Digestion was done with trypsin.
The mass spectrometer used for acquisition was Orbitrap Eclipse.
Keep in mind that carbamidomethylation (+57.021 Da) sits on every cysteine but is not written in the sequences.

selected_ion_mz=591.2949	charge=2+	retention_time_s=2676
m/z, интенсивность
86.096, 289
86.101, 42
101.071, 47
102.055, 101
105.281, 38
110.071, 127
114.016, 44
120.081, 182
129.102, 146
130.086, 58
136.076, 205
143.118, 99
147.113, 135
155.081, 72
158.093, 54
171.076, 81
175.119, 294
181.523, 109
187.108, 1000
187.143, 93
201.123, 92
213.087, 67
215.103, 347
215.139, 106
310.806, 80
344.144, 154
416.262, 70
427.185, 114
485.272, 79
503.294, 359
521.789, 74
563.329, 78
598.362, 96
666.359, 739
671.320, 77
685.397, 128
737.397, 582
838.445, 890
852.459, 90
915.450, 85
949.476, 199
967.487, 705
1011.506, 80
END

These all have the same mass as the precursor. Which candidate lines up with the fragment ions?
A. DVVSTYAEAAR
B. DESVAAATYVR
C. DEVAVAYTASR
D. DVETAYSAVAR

The answer is D.

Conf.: almost certain, 99%
Matched peaks: 175.119 is y1, 416.262 is y4, 503.294 is y5, 666.359 is y6, 737.397 is y7, 838.445 is y8, 967.487 is y9, 215.103 is b2, 344.144 is b3, 158.093 is y1-NH3, 949.476 is y9-H2O, 427.185 is b4-H2O, 187.108 is a2, 102.055 is imm. E, 136.076 is imm. Y